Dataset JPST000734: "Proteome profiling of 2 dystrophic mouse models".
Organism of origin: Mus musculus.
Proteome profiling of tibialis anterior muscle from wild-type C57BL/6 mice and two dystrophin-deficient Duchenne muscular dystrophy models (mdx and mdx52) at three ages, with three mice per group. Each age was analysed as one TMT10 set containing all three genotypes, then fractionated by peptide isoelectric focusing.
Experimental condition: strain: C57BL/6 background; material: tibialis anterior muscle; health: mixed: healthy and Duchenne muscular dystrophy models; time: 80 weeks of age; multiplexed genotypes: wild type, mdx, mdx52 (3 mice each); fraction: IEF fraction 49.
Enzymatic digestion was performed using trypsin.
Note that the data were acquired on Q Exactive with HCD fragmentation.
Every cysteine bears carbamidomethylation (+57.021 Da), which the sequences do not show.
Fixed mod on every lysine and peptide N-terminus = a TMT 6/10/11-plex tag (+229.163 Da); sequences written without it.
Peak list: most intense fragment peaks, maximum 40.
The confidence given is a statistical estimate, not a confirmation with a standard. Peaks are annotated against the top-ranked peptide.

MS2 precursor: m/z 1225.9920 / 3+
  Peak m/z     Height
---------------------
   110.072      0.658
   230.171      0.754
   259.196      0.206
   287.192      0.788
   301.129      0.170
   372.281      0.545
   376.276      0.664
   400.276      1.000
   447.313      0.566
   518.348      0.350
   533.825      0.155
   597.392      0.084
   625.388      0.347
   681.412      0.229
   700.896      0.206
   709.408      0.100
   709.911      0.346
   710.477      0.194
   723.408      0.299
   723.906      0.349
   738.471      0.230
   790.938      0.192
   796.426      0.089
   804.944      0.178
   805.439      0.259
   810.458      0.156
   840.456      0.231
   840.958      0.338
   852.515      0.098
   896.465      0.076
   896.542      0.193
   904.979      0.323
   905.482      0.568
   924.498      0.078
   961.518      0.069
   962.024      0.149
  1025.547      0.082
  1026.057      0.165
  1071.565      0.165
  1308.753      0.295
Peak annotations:
376.276 → y_1
447.313 → y_2
518.348 → y_3
681.412 → y_4
810.458 → y_5
924.498 → y_6
1071.565 → y_7
287.192 → b_1
400.276 → b_2
625.388 → b_4
738.471 → b_5
896.542 → b_7
1308.753 → b_12
723.408 → b_13++
804.944 → b_14++
840.456 → b_15++
904.979 → b_16++
961.518 → b_17++
1025.547 → b_18++
796.426 → b_14-NH3++
896.465 → b_16-NH3++
259.196 → a_1
372.281 → a_2
597.392 → a_4
710.477 → a_5
301.129 → int. HY
110.072 → H immonium
230.171 → intact tag
723.906 → b_13++ 13C
805.439 → b_14++ 13C
840.958 → b_15++ 13C
905.482 → b_16++ 13C
962.024 → b_17++ 13C
1026.057 → b_18++ 13C
Possible identities:
* GLPQLGTLGAGNHYAEIQVVDEIFNEYAAK, very strong, 99%
Mods: only the fixed ones
Theoretical neutral mass: 3674.9350 Da
Mass error: +5.2 ppm
Matched intensity: 91%
Bonds covered: 19 of 29
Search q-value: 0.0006
Precursor neutral mass: 3674.954 Da
Order taken from the database: P3-Q4, G6-T7, L8-N12, V19-I23